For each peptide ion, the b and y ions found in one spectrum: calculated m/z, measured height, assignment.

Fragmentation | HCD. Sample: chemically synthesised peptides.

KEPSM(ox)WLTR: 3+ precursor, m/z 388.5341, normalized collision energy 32
175.119 (29) (y1); 258.145 (4) (b2); 276.167 (28) (y2);
295.136 (1) (b5^2+); 355.198 (2) (b3); 389.251 (100) (y3);
442.230 (6) (b4); 575.330 (20) (y4); 589.265 (3) (b5);
775.344 (1) (b6)

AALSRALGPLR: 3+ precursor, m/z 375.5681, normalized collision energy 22
143.081 (10) (b2); 175.119 (1) (y1); 193.132 (1) (y3^2+);
221.642 (1) (y4^2+); 250.153 (1) (b5^2+); 256.166 (1) (b3);
278.184 (1) (y5^2+); 285.672 (1) (b6^2+); 288.203 (1) (y2);
385.256 (2) (y3); 391.753 (1) (y7^2+); 435.269 (26) (y8^2+);
442.277 (5) (y4); 491.811 (100) (y9^2+); 499.299 (1) (b5);
527.330 (29) (y10^2+); 555.361 (1) (y5); 570.336 (2) (b6);
626.398 (1) (y6); 683.420 (1) (b7); 740.441 (1) (b8)

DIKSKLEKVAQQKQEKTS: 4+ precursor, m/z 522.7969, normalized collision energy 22
106.050 (15) (y1); 207.098 (11) (y2); 229.118 (15) (b2);
407.737 (4) (b7^2+); 471.785 (6) (b8^2+); 499.631 (22) (b13^3+);
506.283 (8) (y13^3+); 524.275 (6) (y9^2+); 573.809 (7) (y10^2+);
577.992 (16) (y15^3+); 592.294 (11) (y5); 620.690 (100) (y16^3+);
628.030 (40) (b16^3+); 637.857 (6) (y11^2+); 661.713 (13) (b17^3+)

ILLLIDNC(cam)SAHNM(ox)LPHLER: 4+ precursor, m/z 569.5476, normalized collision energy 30
175.119 (7) (y1); 227.175 (100) (b2); 277.656 (1) (y4^2+);
304.162 (4) (y2); 326.182 (6) (y5^2+); 340.259 (20) (b3);
388.198 (1) (y9^3+); 417.246 (4) (y3); 453.344 (4) (b4);
513.263 (2) (y8^2+); 532.245 (6) (y13^3+); 554.305 (4) (y4);
570.588 (17) (y14^3+); 581.793 (8) (y9^2+); 608.282 (25) (y15^3+);
617.311 (5) (y10^2+); 645.977 (13) (y16^3+); 651.357 (33) (y5);
660.828 (8) (y11^2+); 683.672 (2) (y17^3+); 740.843 (9) (y12^2+);
764.441 (4) (y6); 797.864 (22) (y13^2+); 855.378 (72) (y14^2+);
911.477 (3) (y7); 911.920 (50) (y15^2+); 968.462 (12) (y16^2+);
1025.520 (5) (y8); 1162.579 (3) (y9)

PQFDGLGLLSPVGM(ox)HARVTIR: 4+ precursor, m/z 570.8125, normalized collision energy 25
175.119 (1) (y1); 226.119 (3) (b2); 358.232 (1) (y6^2+);
373.187 (2) (b3); 385.885 (1) (y10^3+); 389.251 (1) (y3);
418.236 (41) (y11^3+); 426.762 (1) (y7^2+); 447.247 (27) (y12^3+);
484.942 (5) (y13^3+); 488.214 (4) (b4); 500.279 (1) (y8^2+);
522.636 (1) (y14^3+); 528.790 (7) (y9^2+); 541.643 (1) (y15^3+);
545.235 (3) (b5); 578.324 (5) (y10^2+); 579.338 (1) (y16^3+);
626.851 (100) (y11^2+); 631.333 (1) (b18^3+); 658.320 (4) (b6);
670.367 (68) (y12^2+); 685.710 (1) (y19^3+); 715.341 (20) (b7);
726.909 (19) (y13^2+); 783.451 (1) (y14^2+); 811.962 (1) (y15^2+);
828.425 (23) (b8); 941.509 (4) (b9); 1028.541 (2) (b10)

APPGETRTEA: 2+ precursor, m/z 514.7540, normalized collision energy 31
169.097 (16) (b2); 266.150 (1) (b3); 430.709 (20) (y8^2+);
479.235 (44) (y9^2+); 577.294 (6) (y5); 706.337 (2) (y6);
763.358 (12) (y7); 860.411 (100) (y8); 957.464 (1) (y9)

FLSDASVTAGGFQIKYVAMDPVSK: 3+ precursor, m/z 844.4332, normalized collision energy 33
147.113 (10) (y1); 234.145 (49) (y2); 261.160 (37) (b2);
348.192 (9) (b3); 430.266 (100) (y4); 545.293 (10) (y5);
676.333 (10) (y6); 747.371 (23) (y7); 820.429 (9) (y15^2+);
846.439 (14) (y8); 855.948 (14) (y16^2+); 906.472 (26) (y17^2+);
949.463 (10) (b10); 999.522 (13) (y19^2+); 1009.502 (19) (y9);
1136.070 (9) (y22^2+); 1137.597 (23) (y10); 1378.740 (7) (y12)

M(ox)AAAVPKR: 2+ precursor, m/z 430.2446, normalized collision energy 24
175.119 (17) (y1); 219.080 (69) (b2); 290.117 (39) (b3);
321.208 (14) (y6^2+); 356.727 (5) (y7^2+); 361.154 (25) (b4);
400.267 (69) (y3); 460.222 (14) (b5); 499.335 (29) (y4);
570.372 (72) (y5); 641.409 (100) (y6); 712.446 (19) (y7)